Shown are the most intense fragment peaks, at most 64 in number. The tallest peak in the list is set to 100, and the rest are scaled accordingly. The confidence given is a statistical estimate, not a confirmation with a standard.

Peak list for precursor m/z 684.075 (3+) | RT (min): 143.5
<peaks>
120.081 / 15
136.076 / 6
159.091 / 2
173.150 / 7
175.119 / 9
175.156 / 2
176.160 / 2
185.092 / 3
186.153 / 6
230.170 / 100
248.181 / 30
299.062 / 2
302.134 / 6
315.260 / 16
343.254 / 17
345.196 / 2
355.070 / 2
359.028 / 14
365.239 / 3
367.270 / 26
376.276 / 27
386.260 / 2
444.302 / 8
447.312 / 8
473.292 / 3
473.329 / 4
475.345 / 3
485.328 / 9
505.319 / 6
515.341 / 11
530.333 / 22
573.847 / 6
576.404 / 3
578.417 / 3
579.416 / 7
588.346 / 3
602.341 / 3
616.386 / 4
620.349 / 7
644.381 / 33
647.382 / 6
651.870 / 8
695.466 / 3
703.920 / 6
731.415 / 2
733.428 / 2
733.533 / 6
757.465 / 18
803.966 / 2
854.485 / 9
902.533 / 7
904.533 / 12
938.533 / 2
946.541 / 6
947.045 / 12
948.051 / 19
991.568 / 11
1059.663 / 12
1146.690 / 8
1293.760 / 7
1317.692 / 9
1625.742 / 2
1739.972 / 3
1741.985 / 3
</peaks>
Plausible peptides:
1. (tmt)-ITAEIFSPNDK(tmt)K(tmt), confident
Elemental formula: C85[13C]12H159N18[15N]3O26 | Monoisotopic mass: 2049.2079 Da | Explained intensity: 65% | Source protein: Oxysterol-binding protein-related protein 9 (OSBPL9, Q96SU4) | Observed mass: 2049.203 Da
Peak labels: {"F immonium": 120.081, "internal-SP": 185.092, "cleaved tag": 230.170, "internal-TAE": 302.134, "a1": 315.260, "b1": 343.254, "y2(2+)": 367.270, "y1": 376.276, "b2": 444.302, "y4-NH3(2+)": 473.292, "b3": 515.341, "y5(2+)": 530.333, "y6(2+)": 573.847, "a4": 616.386, "b4": 644.381, "y7(2+)": 647.382, "y8(2+)": 703.920, "y2": 733.533, "b5": 757.465, "y10(2+)": 803.966, "y11(2+)": 854.485, "b6": 904.533, "b7": 991.568, "y5": 1059.663, "y6": 1146.690, "y7": 1293.760, "b10": 1317.692}

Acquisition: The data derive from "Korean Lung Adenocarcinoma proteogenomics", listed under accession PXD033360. The sample was taken from Homo sapiens. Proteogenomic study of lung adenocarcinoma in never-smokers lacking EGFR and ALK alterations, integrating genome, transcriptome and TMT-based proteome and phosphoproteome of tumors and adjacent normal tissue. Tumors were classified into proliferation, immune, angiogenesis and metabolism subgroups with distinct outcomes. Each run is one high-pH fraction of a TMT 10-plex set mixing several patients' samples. Sample conditions: material: lung tissue; clinical group: never-smoker lung adenocarcinoma without EGFR or ALK alteration; extract: tryptic peptides, high-pH reversed-phase fraction, global proteome; fraction: 15. The proteins had been digested by trypsin. Setup: Q Exactive, HCD.